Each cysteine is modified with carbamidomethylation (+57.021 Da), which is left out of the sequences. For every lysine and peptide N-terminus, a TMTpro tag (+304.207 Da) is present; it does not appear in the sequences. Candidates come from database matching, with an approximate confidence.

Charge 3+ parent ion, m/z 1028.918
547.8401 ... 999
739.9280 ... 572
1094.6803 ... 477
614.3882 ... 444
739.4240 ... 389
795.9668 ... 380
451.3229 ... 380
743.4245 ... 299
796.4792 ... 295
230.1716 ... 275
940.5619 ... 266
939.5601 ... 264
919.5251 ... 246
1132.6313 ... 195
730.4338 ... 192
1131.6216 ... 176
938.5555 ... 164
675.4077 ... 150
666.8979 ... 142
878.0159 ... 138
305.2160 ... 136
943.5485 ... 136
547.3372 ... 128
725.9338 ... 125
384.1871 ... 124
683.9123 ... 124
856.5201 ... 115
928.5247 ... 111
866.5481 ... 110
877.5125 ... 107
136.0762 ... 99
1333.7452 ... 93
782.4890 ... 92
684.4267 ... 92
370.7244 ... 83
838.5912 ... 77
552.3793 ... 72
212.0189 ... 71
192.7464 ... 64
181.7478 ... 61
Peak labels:
| m/z | ion |
|---|---|
| 136.08 | imm Y |
| 305.22 | cleaved tag |
| 384.19 | int. PGTQ |
| 451.32 | y1 |
| 547.84 | b4++ |
| 614.39 | y2 |
| 666.90 | b7-NH3++ |
| 675.41 | b7++ |
| 730.43 | b8-H2O++ |
| 739.42 | b8++ |
| 739.93 | b8++ isotope |
| 743.42 | y3 |
| 795.97 | b9++ |
| 856.52 | y4 |
| 866.55 | b2 |
| 877.51 | b10++ |
| 878.02 | b10++ isotope |
| 919.53 | b11-NH3++ |
| 943.55 | y5 |
| 1094.68 | b4 |
| 1131.62 | y7 |
| 1132.63 | y7 isotope |
Interpretation: KEIDPGTQLYTVTSSLEYK
Confidence: secure, 99%
Molecular formula: C121[13C]21H229N25[15N]6O43
Calculated mass: 3083.7212 Da
Backbone bonds with an ion: 12 of 18
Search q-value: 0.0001
From protein: CD166 antigen (Alcam, Q61490)
Precursor neutral mass: 3083.732 Da
Residues the ladder does not order: K1-E2, I3-D4, P5-T7, T11-V12, T13-S14

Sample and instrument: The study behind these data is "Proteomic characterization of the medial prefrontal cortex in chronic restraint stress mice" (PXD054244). The sample is from Mus musculus. Conditions of this sample: material: medial prefrontal cortex. Proteolytic enzyme: trypsin. Data were collected on Orbitrap Fusion Lumos.